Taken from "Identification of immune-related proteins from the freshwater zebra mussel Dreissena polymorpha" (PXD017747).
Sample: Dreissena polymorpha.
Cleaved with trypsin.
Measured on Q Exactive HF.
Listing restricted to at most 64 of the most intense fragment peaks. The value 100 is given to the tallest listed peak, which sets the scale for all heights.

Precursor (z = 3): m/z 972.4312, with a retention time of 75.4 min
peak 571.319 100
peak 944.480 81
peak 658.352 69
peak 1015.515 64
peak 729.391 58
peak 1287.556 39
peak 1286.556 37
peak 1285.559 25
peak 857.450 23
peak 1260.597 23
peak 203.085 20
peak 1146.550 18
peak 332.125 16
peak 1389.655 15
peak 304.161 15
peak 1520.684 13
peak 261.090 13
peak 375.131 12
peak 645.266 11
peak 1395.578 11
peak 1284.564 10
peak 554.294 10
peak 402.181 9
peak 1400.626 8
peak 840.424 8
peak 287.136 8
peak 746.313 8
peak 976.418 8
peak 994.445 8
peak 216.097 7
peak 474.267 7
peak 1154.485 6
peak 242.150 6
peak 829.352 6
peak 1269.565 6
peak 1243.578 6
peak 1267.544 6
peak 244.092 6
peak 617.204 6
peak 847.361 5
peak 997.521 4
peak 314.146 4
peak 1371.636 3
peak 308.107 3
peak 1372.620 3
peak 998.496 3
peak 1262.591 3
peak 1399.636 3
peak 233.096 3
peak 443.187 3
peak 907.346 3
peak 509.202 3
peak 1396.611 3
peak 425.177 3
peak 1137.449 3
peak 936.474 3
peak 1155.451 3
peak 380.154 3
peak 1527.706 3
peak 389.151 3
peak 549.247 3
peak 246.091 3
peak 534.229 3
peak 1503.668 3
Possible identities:
#1 AMEAGGQTTFC(cam)LQMENMASQASPGIER (high, 99%)
Molecular formula: C118H191N35O43S4; Calculated monoisotopic mass: 2914.2718 Da; Mass error: -0.0 ppm; Explained intensity: 76%; Backbone bonds with an ion: 17 of 26; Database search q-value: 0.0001; Protein: Alpha-2-macroglobulin (DPMN_107739, A0A9D4K7I7); Species: Dreissena polymorpha; Precursor neutral mass: 2914.272 Da; Order not fixed by the main ion series: A1-M2, A4-Q7, F10-L12, M14-E15, G24-I25, E26-R27
What each peak is:
peak 571.319 100 "y5"
peak 944.480 81 "y9"
peak 658.352 69 "y6"
peak 1015.515 64 "y10"
peak 729.391 58 "y7"
peak 1287.556 39 "?"
peak 1286.556 37 "?"
peak 1285.559 25 "?"
peak 857.450 23 "y8"
peak 1260.597 23 "y12"
peak 203.085 20 "b2"
peak 1146.550 18 "y11"
peak 332.125 16 "b3"
peak 1389.655 15 "?"
peak 304.161 15 "y2"
peak 1520.684 13 "y14"
peak 261.090 13 "int(ME)"
peak 375.131 12 "int(MEN)"
peak 645.266 11 "b7"
peak 1395.578 11 "?"
peak 1284.564 10 "?"
peak 554.294 10 "y5-NH3"
peak 402.181 9 "int(C(cam)LQ)"
peak 1400.626 8 "?"
peak 840.424 8 "y8-NH3"
peak 287.136 8 "y2-NH3"
peak 746.313 8 "b8"
peak 976.418 8 "b10-H2O"
peak 994.445 8 "?"
peak 216.097 7 "int(SQ)"
peak 474.267 7 "y4"
peak 1154.485 6 "?"
peak 242.150 6 "int(LQ)"
peak 829.352 6 "b9-H2O"
peak 1269.565 6 "?"
peak 1243.578 6 "y12-NH3"
peak 1267.544 6 "b12"
peak 244.092 6 "int(EN)"
peak 617.204 6 "?"
peak 847.361 5 "b9"
peak 997.521 4 "?"
peak 314.146 4 "int(AGGQ)"
peak 1371.636 3 "y13-H2O"
peak 308.107 3 "int(FC(cam))"
peak 1372.620 3 "y13-NH3"
peak 998.496 3 "y10-NH3"
peak 1262.591 3 "?"
peak 1399.636 3 "?"
peak 233.096 3 "int(ME-CO)"
peak 443.187 3 "?"
peak 907.346 3 "?"
peak 509.202 3 "?"
peak 1396.611 3 "?"
peak 425.177 3 "?"
peak 1137.449 3 "?"
peak 936.474 3 "?"
peak 1155.451 3 "?"
peak 380.154 3 "?"
peak 1527.706 3 "?"
peak 389.151 3 "int(QME)"
peak 549.247 3 "int(FC(cam)LQ)"
peak 246.091 3 "int(NM)"
peak 534.229 3 "?"
peak 1503.668 3 "y14-NH3"